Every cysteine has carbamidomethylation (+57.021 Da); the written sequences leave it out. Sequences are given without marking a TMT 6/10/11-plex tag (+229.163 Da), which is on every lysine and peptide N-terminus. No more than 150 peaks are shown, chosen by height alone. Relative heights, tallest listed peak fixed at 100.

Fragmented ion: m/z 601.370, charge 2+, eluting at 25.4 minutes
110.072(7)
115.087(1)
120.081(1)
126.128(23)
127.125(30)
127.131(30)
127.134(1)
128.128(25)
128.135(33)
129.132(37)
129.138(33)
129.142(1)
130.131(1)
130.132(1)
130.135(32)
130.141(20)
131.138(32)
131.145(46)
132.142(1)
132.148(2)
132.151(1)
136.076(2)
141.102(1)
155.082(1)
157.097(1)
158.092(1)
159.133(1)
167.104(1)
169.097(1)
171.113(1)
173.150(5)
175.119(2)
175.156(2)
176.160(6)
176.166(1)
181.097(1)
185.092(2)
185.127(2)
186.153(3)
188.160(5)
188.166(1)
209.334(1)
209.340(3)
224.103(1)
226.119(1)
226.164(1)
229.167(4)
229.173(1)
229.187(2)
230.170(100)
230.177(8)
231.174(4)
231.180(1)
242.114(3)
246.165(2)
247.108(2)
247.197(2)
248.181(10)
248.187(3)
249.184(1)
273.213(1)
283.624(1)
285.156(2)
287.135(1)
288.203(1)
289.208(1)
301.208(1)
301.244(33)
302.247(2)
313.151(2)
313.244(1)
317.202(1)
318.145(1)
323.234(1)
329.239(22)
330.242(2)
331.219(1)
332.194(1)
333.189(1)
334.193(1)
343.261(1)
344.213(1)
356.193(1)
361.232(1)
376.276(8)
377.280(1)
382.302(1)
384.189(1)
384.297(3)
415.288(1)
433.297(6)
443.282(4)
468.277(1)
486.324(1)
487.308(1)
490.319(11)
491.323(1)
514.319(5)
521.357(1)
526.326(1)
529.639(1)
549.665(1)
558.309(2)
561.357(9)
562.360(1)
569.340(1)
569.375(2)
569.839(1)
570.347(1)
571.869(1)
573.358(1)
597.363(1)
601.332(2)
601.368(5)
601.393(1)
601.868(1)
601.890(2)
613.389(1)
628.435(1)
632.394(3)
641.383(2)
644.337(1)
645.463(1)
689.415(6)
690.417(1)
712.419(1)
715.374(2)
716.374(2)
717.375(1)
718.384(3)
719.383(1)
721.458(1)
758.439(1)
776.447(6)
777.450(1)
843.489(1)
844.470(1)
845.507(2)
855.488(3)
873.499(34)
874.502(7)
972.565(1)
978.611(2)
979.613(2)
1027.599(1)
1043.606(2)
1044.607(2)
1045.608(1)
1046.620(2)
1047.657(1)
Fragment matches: 126.128 (reporter ion); 127.125 (reporter ion); 127.131 (reporter ion); 127.134 (reporter ion); 128.128 (reporter ion); 128.135 (reporter ion); 129.132 (reporter ion); 129.138 (reporter ion); 129.142 (reporter ion); 130.131 (reporter ion); 130.132 (reporter ion); 130.135 (reporter ion); 130.141 (reporter ion); 131.138 (reporter ion); 131.145 (reporter ion); 132.142 (reporter ion 13C); 132.148 (reporter ion 13C); 224.103 (int(PSG-H2O)); 230.170 (cleaved tag); 231.174 (cleaved tag 13C); 242.114 (int(PSG)); 287.135 (int(SGAA)); 301.244 (a1+); 302.247 (a1+ 13C); 313.151 (int(PSGA)); 329.239 (b1+); 330.242 (b1+ 13C); 376.276 (y1+); 377.280 (y1+ 13C); 384.189 (int(PSGAA)); 415.288 (y2-H2O+); 433.297 (y2+); 490.319 (y3+); 491.323 (y3+ 13C); 561.357 (y4+); 562.360 (y4+ 13C); 601.368 (precursor++); 601.868 (precursor++ 13C); 613.389 (a5+); 632.394 (y5+); 641.383 (b5+); 689.415 (y6+); 690.417 (y6+ 13C); 712.419 (b6+); 758.439 (y7-H2O+); 776.447 (y7+); 777.450 (y7+ 13C); 855.488 (y8-H2O+); 873.499 (y8+); 874.502 (y8+ 13C)
Top candidate: VPSGAAGGK
Certainty: 0.99
Competing matches: none close
Modifications: only the fixed ones
Chemical formula: C47[13C]8H94N12[15N]2O15
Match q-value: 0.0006
Taxon: Homo sapiens
Measured neutral mass: 1200.725 Da
Stretches of unproven order: none

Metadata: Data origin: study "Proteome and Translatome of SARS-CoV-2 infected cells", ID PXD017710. The biological source of the sample is Homo sapiens. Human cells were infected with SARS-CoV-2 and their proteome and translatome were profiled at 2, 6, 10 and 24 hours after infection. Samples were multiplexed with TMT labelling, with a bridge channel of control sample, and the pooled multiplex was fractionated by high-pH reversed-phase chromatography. Experimental condition: run type: fraction series; material: cells; fraction: 6. Cleavage enzyme: trypsin. Acquired on Q Exactive HF with HCD.